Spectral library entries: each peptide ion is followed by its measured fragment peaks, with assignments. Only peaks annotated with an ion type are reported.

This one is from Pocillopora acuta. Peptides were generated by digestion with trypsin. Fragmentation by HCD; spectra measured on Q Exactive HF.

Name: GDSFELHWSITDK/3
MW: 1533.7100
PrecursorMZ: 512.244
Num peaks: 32
110.072 415 Imm-H
120.081 999 Imm-F
129.102 655 y1-18
130.086 219 y1-17
145.061 217 a2
147.113 383 y1
159.092 107 Imm-W
173.056 306 b2
173.128 160 internal SI-28
197.128 106 internal IT-18
201.123 225 internal SI
207.113 381 internal SF-28
215.139 144 internal IT
235.107 165 internal SF
249.124 75 internal FE-28
251.150 117 internal LH
262.139 170 y2
277.118 103 internal FE
363.187 199 y3
364.150 88 internal SFE
380.194 100 internal ELH
443.724 336 y7^2
476.273 82 y4
500.267 148 y8^2
555.783 198 y9-18^2
563.304 245 y5
564.788 152 y9^2
638.323 165 y10^2
681.838 126 y11^2
749.382 417 y6
886.442 194 y7
999.525 82 y8
Est. probability: 0.99

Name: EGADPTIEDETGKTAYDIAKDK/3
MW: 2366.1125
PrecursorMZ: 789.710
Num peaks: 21
169.061 143 b2-18
187.072 189 b2
187.108 112 y3-17^2
240.098 179 b3-18
262.141 142 y2
355.125 198 b4-18
390.237 120 y3
461.270 109 y4
574.355 173 y5
833.394 171 y15-18^2
842.406 385 y15^2
852.438 115 y7
898.941 289 y16^2
949.473 278 y17^2
949.972 374 y17^2+i
988.990 133 y18-18^2
989.472 132 y18-17^2
998.000 999 y18^2
1055.512 147 y19^2
1209.640 121 y11
1310.686 130 y12
Est. probability: 0.99

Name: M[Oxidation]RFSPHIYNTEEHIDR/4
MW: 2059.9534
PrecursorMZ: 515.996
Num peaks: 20
175.119 933 y1
251.149 224 internal HI
270.648 999 y4^2
290.143 346 y2
326.165 299 y5-18^2
386.683 826 b6^2
403.229 901 y3
443.223 230 b7^2
498.235 257 y8-18^2
499.998 570 precursor-64^4
500.249 644 precursor-64^4+i
507.240 301 y8^2
538.244 850 b4
540.290 707 y4
580.254 332 y9-17^2
581.773 518 b9^2
588.766 475 y9^2
708.353 297 b6-64
798.379 298 y6
1013.461 542 y8
Est. probability: 0.99

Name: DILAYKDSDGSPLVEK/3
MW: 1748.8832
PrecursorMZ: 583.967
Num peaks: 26
129.102 624 y1-18
130.087 124 y1-17
136.076 462 Imm-Y
147.113 160 y1
157.133 59 internal LA-28
185.093 42 internal SP
185.128 56 internal LA
201.123 999 a2
211.145 43 internal PL
229.118 297 b2
244.131 47 internal KD
258.145 80 y2-18
276.156 87 y2
292.165 70 internal YK
342.202 62 b3
375.225 67 y3
587.800 124 y11^2
669.334 93 y12^2
704.852 94 y13^2
729.421 81 y7
761.393 220 y14^2
844.449 62 y8
931.476 87 y9
1028.490 44 y10-18
1046.498 214 y10
1174.585 63 y11
Est. probability: 0.99

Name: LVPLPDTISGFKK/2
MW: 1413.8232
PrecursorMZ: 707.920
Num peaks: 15
120.081 485 Imm-F
129.102 548 y1-18
130.087 121 y1-17
147.113 227 y1
185.165 418 a2
213.160 173 b2
310.214 57 b3
496.774 532 y9^2
553.322 71 y10^2
566.332 87 y5
601.846 172 y11^2
780.472 83 y7
895.497 67 y8
992.541 999 y9
1202.682 268 y11
Est. probability: 0.99